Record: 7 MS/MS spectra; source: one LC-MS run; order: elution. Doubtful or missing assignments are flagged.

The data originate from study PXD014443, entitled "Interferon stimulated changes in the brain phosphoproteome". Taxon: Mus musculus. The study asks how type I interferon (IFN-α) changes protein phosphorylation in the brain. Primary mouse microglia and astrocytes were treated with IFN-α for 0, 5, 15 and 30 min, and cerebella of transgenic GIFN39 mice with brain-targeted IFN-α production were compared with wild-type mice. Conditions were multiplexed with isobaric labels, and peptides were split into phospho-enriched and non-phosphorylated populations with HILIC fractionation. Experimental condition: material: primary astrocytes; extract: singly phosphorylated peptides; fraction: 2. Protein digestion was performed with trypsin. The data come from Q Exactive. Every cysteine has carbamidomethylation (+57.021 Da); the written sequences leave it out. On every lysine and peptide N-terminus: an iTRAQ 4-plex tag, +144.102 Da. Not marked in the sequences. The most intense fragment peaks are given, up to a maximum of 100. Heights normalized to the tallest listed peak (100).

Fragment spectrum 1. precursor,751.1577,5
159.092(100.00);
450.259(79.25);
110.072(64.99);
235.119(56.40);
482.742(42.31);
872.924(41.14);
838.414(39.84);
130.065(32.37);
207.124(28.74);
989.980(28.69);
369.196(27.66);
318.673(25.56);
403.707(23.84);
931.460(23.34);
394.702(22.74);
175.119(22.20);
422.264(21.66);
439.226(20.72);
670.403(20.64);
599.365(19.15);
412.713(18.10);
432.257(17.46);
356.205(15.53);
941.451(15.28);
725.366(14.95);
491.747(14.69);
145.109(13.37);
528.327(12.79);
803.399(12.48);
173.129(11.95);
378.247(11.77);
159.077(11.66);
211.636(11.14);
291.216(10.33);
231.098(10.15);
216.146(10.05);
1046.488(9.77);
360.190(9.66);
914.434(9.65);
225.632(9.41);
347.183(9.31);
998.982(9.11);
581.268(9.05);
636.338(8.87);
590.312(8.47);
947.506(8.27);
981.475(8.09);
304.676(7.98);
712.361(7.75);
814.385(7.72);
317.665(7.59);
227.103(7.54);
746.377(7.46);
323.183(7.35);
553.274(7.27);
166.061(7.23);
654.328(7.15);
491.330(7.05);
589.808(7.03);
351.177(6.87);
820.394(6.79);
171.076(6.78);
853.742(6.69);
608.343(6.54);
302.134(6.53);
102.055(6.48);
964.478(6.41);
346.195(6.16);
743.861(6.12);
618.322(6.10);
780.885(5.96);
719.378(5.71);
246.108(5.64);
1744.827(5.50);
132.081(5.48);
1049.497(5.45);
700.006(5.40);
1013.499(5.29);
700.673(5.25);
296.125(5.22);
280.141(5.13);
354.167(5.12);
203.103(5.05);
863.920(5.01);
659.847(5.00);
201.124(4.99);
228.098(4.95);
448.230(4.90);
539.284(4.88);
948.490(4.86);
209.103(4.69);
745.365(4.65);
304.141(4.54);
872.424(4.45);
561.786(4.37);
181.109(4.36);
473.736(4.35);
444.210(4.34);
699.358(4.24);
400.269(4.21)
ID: APHWTSAS(ph)LTEAAAHPHSPEMKDQGGAGEGLSR
Certainty: 0.40
Alternative assignments: APHWTS(ph)ASLTEAAAHPHSPEMKDQGGAGEGLSR [0.30]; APHWT(ph)SASLTEAAAHPHSPEMKDQGGAGEGLSR [0.15]; APHWTSASLTEAAAHPHS(ph)PEMKDQGGAGEGLSR [0.10]
Annotated peaks (best match): 159.092 = imm W, 450.259 = b3, 110.072 = imm H, 235.119 = int(PH), 482.742 = b8-H3PO4(2+), 872.924 = y16-H2O(2+), 838.414 = y15(2+), 207.124 = int(PH-CO), 989.980 = b18-H3PO4(2+), 369.196 = b5(2+), 318.673 = b4(2+), 403.707 = b6-H2O(2+), 931.460 = y10, 175.119 = y1, 422.264 = a3, 439.226 = b7-H2O(2+), 412.713 = b6(2+), 432.257 = y4, 941.451 = y17-H2O(2+), 725.366 = y13(2+), 145.109 = tag ion, 803.399 = y9, 173.129 = int(LS-CO), 159.077 = int(SA), 231.098 = int(TE), 216.146 = b1, 1046.488 = y11, 360.190 = b5-H2O(2+), 914.434 = y10-NH3, 225.632 = b3(2+), 998.982 = y18(2+), 636.338 = b4, 590.312 = b10-H3PO4(2+) iso1, 227.103 = int(PE), 746.377 = y8, 654.328 = b11-H3PO4(2+), 589.808 = b10-H3PO4(2+), 351.177 = int(AAAH), 608.343 = a4, 302.134 = int(TEA), 102.055 = imm E, 964.478 = b8-H3PO4, 618.322 = y6, 780.885 = y14-H2O(2+), 719.378 = b5-H2O, 1744.827 = y16-H2O, 280.141 = int(AAH), 203.103 = int(TE-CO), 659.847 = y12(2+), 201.124 = int(LS), 448.230 = b7(2+), 539.284 = b9-H3PO4(2+), 209.103 = int(AH), 745.365 = int(PEMKD), 181.109 = int(AH-CO)

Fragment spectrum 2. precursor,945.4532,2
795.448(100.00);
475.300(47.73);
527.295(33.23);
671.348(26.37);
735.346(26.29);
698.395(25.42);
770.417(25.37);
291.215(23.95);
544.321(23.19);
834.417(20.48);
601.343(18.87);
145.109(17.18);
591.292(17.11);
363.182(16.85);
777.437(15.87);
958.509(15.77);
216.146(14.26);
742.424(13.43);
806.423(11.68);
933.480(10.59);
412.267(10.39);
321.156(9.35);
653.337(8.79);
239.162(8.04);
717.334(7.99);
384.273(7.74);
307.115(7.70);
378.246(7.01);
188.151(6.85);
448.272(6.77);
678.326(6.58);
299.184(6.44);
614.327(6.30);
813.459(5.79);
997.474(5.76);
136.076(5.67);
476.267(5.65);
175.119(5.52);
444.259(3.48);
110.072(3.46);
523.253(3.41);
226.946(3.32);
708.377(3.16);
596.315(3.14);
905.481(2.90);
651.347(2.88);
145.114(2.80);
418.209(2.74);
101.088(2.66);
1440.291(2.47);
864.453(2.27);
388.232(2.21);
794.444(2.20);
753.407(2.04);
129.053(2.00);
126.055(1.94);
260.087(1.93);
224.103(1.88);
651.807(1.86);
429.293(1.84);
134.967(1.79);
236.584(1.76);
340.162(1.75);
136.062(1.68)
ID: AM(ox)LDSGVYPPGS(ph)PSK
Certainty: 0.99
Annotated peaks: 795.448 = y7-H3PO4, 475.300 = y3, 527.295 = b4-CH4SO, 671.348 = b6-CH4SO, 735.346 = b6, 698.395 = y6-H3PO4, 770.417 = b7-CH4SO, 291.215 = y1, 544.321 = y4-H3PO4, 834.417 = b7, 601.343 = y5-H3PO4, 145.109 = tag ion, 591.292 = b4, 363.182 = b2, 958.509 = y8-H3PO4, 216.146 = b1, 806.423 = a7, 933.480 = b8-CH4SO, 412.267 = b3-CH4SO, 717.334 = b6-H2O, 378.246 = y2, 188.151 = a1, 448.272 = a3, 678.326 = b5, 299.184 = b2-CH4SO, 614.327 = b5-CH4SO, 997.474 = b8, 136.076 = imm Y, 476.267 = b3, 260.087 = int(DSG)

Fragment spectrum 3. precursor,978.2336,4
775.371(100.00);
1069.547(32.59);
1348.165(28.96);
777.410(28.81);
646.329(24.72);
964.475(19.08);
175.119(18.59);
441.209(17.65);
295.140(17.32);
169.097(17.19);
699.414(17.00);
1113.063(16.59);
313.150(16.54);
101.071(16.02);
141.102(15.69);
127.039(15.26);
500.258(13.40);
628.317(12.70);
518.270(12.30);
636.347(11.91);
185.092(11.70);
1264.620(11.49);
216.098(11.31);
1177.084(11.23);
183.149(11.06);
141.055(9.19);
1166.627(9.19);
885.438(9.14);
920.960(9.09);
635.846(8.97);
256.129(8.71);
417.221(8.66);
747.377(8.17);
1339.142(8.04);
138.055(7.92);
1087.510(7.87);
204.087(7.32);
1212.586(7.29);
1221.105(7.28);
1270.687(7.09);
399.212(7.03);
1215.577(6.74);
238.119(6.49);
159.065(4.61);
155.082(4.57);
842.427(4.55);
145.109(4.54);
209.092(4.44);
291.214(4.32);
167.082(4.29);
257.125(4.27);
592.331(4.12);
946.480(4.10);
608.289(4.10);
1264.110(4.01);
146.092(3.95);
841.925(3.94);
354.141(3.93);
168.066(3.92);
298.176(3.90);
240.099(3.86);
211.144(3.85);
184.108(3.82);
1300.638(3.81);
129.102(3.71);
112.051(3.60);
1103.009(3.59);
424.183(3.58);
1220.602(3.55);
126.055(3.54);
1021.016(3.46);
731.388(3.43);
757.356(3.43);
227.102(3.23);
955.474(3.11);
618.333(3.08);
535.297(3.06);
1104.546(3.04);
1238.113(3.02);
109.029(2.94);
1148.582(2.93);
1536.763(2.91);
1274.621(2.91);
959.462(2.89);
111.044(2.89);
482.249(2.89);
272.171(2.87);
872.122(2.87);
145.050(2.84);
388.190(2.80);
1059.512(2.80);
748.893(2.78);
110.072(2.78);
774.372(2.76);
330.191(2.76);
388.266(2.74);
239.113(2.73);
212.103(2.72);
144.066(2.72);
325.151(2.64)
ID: ANSTQEPSQQPASSGASPLSASEGPESPGSSRPSVAGLR
Certainty: 0.99
Annotated peaks: 775.371 = b6, 1069.547 = y22(2+), 1348.165 = y29(2+), 777.410 = y16(2+), 646.329 = b5, 964.475 = y20(2+), 175.119 = y1, 441.209 = int(PSQQ), 295.140 = int(PSQ-H2O), 169.097 = int(PA), 699.414 = y7, 1113.063 = y23(2+), 313.150 = int(PSQ), 101.071 = imm Q, 141.102 = int(PA-CO), 500.258 = b4-H2O, 628.317 = b5-H2O, 518.270 = b4, 636.347 = y13(2+) iso1, 185.092 = int(PS), 1264.620 = y27(2+) iso1, 216.098 = int(SQ), 1177.084 = y25(2+), 183.149 = int(PL-CO), 1166.627 = y12-NH3, 885.438 = y18(2+), 920.960 = y19(2+), 635.846 = y13(2+), 256.129 = int(PAS), 417.221 = b3, 747.377 = a6, 1087.510 = b9, 1221.105 = y26(2+) iso1, 1270.687 = y13, 399.212 = b3-H2O, 1215.577 = b10, 238.119 = int(PAS-H2O), 155.082 = int(GP), 842.427 = y17(2+) iso1, 145.109 = tag ion, 209.092 = int(EP-H2O), 167.082 = int(PS-H2O), 257.125 = int(QQ), 592.331 = y12(2+), 1264.110 = y27(2+), 841.925 = y17(2+), 298.176 = int(SPL), 211.144 = int(PL), 1220.602 = y26(2+), 1021.016 = y21(2+), 757.356 = b6-H2O, 227.102 = int(EP), 955.474 = y20-H2O(2+), 618.333 = a5, 535.297 = y11-NH3(2+), 1104.546 = y23-NH3(2+), 1148.582 = y24(2+), 1536.763 = y16-NH3, 959.462 = b8, 1059.512 = a9, 748.893 = y15(2+), 330.191 = b2

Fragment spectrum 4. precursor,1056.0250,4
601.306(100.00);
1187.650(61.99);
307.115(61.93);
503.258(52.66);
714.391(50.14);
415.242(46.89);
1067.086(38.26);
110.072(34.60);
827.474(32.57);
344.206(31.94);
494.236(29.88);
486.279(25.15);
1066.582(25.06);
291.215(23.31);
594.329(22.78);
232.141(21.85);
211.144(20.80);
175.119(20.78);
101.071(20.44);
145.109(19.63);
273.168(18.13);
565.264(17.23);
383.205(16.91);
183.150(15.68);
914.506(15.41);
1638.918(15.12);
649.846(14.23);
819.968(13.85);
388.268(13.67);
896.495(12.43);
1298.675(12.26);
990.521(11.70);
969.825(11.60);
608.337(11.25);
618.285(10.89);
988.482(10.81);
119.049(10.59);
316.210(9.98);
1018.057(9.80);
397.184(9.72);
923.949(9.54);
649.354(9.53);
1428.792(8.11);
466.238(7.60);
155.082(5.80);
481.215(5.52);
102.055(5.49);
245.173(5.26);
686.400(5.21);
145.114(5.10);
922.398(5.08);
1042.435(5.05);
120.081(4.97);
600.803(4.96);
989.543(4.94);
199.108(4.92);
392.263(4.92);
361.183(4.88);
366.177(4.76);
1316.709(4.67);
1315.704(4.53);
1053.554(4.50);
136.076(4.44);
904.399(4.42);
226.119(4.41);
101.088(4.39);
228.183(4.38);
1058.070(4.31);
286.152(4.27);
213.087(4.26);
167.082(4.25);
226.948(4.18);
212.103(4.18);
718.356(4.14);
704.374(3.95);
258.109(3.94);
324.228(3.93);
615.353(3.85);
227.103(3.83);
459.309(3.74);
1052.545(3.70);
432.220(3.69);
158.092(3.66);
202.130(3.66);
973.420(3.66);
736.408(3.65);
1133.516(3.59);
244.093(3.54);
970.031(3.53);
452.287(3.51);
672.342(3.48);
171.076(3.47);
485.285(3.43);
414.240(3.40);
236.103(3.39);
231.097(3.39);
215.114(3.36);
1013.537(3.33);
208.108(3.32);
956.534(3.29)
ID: GAAAADLLSSS(ph)PESQHGGTQPPGGGQPLLQPTKVDAAEGR
Certainty: 0.80
Alternative assignments: GAAAADLLSSSPES(ph)QHGGTQPPGGGQPLLQPTKVDAAEGR [0.10]; GAAAADLLSS(ph)SPESQHGGTQPPGGGQPLLQPTKVDAAEGR [0.05]
Annotated peaks (best match): 601.306 = b6, 1187.650 = y10, 503.258 = y5, 714.391 = b7, 415.242 = b4, 1067.086 = y20(2+) iso1, 110.072 = imm H, 827.474 = b8, 344.206 = b3, 494.236 = int(PPGGGQ), 486.279 = b5, 1066.582 = y20(2+), 594.329 = y10(2+), 232.141 = y2, 211.144 = int(PL), 175.119 = y1, 101.071 = imm Q, 145.109 = tag ion, 273.168 = b2, 183.150 = int(PL-CO), 914.506 = b9, 1638.918 = y14, 649.846 = y11-NH3(2+), 819.968 = y14(2+), 896.495 = b9-H2O, 1298.675 = y11-NH3, 618.285 = y6, 316.210 = a3, 1018.057 = y19(2+), 397.184 = int(PGGGQ), 649.354 = y11-H2O(2+), 1428.792 = y12, 155.082 = int(PG), 102.055 = imm E, 245.173 = a2, 686.400 = a7, 922.398 = b18-NH3(2+), 989.543 = y8, 199.108 = int(PT), 361.183 = y3, 366.177 = int(PPGGG), 1316.709 = y11 iso1, 1315.704 = y11, 226.119 = int(QP), 1058.070 = y20-NH3(2+), 212.103 = int(PGG), 258.109 = int(AAD), 324.228 = int(PLL), 227.103 = int(PE), 432.220 = y4, 158.092 = y1-NH3, 202.130 = b1, 1133.516 = b22-H2O(2+), 452.287 = int(QPLL), 215.114 = y2-NH3

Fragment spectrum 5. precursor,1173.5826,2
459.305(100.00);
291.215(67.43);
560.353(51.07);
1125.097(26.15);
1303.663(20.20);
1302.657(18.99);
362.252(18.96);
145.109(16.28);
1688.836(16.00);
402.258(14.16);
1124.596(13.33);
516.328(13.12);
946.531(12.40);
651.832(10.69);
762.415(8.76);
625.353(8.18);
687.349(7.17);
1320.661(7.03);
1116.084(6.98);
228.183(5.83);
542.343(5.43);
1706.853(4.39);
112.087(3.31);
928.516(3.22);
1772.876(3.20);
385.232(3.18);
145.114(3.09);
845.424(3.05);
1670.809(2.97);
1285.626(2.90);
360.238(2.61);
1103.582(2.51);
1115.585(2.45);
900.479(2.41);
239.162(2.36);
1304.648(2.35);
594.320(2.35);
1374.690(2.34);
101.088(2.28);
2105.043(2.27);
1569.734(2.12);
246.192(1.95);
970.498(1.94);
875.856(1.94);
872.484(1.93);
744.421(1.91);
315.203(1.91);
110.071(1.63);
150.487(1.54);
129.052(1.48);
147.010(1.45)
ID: TRPGS(ph)FQSLSDALSDTPAK
Certainty: 0.75
Alternative assignments: TRPGSFQS(ph)LSDALSDTPAK [0.15]; TRPGSFQSLS(ph)DALSDTPAK [0.10]
Annotated peaks (best match): 459.305 = y3, 291.215 = y1, 560.353 = y4, 1125.097 = parent-H3PO4(2+) iso1, 1303.663 = b11-H3PO4 iso1, 1302.657 = b11-H3PO4, 362.252 = y2, 145.109 = tag ion, 1688.836 = b15-H3PO4, 402.258 = b2, 1124.596 = parent-H3PO4(2+), 946.531 = y8, 651.832 = b11-H3PO4(2+), 762.415 = y6, 625.353 = b5-H3PO4, 687.349 = b12-H3PO4(2+), 542.343 = y4-H2O, 112.087 = imm R-NH3, 928.516 = y8-H2O, 385.232 = b2-NH3, 900.479 = b7-H3PO4, 594.320 = b10-H3PO4(2+)

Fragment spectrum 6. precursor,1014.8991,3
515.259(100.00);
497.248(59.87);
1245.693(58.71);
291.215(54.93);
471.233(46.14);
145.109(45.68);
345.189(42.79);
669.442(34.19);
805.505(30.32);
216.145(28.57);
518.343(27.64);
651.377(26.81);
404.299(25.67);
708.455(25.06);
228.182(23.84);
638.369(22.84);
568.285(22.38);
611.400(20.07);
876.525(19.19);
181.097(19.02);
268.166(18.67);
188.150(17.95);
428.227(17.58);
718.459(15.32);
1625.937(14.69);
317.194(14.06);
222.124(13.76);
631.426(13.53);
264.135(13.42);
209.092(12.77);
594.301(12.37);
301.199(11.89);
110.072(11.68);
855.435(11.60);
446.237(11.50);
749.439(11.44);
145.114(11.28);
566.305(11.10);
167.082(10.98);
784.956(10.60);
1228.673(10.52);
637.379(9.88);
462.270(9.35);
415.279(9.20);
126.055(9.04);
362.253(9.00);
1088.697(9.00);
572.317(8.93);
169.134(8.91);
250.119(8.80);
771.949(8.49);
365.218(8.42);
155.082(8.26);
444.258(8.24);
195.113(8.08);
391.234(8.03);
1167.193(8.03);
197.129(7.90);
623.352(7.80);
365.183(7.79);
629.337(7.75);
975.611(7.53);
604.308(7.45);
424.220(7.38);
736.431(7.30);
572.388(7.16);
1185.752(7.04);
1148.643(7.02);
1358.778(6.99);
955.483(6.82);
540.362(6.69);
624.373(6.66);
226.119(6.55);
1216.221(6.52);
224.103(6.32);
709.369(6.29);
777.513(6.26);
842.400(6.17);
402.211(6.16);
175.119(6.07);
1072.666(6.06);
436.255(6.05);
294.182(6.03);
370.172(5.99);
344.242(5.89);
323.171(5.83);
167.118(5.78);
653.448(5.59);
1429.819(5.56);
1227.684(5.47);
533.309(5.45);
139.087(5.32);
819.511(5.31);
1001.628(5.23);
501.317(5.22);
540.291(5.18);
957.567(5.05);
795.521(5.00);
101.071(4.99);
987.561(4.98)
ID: AETS(ph)PPPVAAKPVALPGSQGTSLNLK
Certainty: 0.90
Annotated peaks: 515.259 = b4-H3PO4, 1245.693 = y11, 291.215 = y1, 145.109 = tag ion, 345.189 = b2, 216.145 = b1, 518.343 = y3, 404.299 = y2, 708.455 = int(PPVAAK), 611.400 = int(PVAAK), 876.525 = y7, 268.166 = int(PVA), 188.150 = a1, 428.227 = b3-H2O, 718.459 = y5, 1625.937 = y15, 317.194 = a2, 631.426 = y4, 446.237 = b3, 566.305 = y10-NH3(2+), 1228.673 = y11-NH3, 462.270 = int(PPPVA), 415.279 = int(AAK), 365.218 = int(PPVA), 391.234 = int(PPPV), 1167.193 = y21(2+), 623.352 = y11(2+), 1148.643 = y10, 1358.778 = y12, 540.362 = int(AKPV), 709.369 = b11(2+), 436.255 = int(PPVAA), 294.182 = int(PPV), 370.172 = int(PGSQ), 1429.819 = y13, 1227.684 = y11-H2O, 533.309 = int(PPPVAA), 819.511 = y6, 501.317 = y3-NH3, 101.071 = imm Q, 987.561 = y8-NH3

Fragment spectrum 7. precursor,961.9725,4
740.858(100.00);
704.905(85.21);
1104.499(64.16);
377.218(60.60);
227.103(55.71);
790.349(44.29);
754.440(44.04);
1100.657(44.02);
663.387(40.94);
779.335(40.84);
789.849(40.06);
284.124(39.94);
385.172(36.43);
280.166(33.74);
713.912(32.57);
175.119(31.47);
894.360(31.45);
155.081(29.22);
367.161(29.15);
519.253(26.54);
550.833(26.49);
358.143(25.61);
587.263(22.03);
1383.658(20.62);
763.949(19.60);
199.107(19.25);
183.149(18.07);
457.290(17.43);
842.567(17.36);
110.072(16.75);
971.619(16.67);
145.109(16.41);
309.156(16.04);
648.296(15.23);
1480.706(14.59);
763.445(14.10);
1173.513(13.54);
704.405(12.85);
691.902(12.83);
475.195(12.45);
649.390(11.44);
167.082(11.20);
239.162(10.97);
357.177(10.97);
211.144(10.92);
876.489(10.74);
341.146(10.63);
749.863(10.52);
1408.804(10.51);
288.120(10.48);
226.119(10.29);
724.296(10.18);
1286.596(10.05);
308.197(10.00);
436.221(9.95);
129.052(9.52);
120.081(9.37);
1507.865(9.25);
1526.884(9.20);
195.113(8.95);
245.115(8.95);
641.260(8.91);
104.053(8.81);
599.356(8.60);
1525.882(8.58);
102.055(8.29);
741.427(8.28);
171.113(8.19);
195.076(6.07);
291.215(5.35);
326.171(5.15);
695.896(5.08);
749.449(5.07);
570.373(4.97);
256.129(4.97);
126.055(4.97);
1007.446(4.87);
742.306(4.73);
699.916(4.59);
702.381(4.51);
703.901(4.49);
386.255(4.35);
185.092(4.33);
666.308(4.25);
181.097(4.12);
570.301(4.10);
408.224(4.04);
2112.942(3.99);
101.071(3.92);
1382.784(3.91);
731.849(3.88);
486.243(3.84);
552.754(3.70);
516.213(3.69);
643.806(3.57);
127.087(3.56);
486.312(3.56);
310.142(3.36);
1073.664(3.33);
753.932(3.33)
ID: LQALKEEPQTVPEMPGETPPLS(ph)PIDMESQER
Certainty: 0.99
Annotated peaks: 740.858 = y13-H3PO4(2+), 704.905 = b10-H2O(2+), 1104.499 = y9, 227.103 = int(EP), 790.349 = y13(2+) iso1, 754.440 = b11-H2O(2+), 1100.657 = b7, 663.387 = b9(2+), 779.335 = y6, 789.849 = y13(2+), 284.124 = int(PGE), 385.172 = int(PGET), 713.912 = b10(2+), 175.119 = y1, 894.360 = y7, 155.081 = int(PG), 519.253 = y4, 550.833 = b7(2+), 358.143 = int(PEM), 587.263 = y10-H3PO4(2+), 1383.658 = y12-H3PO4, 763.949 = b11(2+) iso1, 199.107 = int(TP), 183.149 = int(PL-CO), 457.290 = b3, 842.567 = b5, 971.619 = b6, 145.109 = tag ion, 648.296 = y5, 1480.706 = y13-H3PO4, 763.445 = b11(2+), 1173.513 = y10-H3PO4, 475.195 = int(PPLS(ph)), 211.144 = int(PL), 876.489 = b13(2+), 1408.804 = b10-H2O, 288.120 = int(GET), 226.119 = int(PQ), 1286.596 = y11-H3PO4, 308.197 = int(PPL), 1507.865 = b11-H2O, 1526.884 = b11 iso1, 195.113 = int(PP), 641.260 = int(PEMPGE), 104.053 = imm M, 599.356 = b8(2+), 1525.882 = b11, 102.055 = imm E, 171.113 = int(TP-CO), 326.171 = int(VPE), 570.373 = b4, 1007.446 = y8, 386.255 = b2, 181.097 = int(TP-H2O), 101.071 = imm Q, 552.754 = y9(2+), 643.806 = y11-H3PO4(2+), 127.087 = int(PG-CO), 486.312 = b6(2+)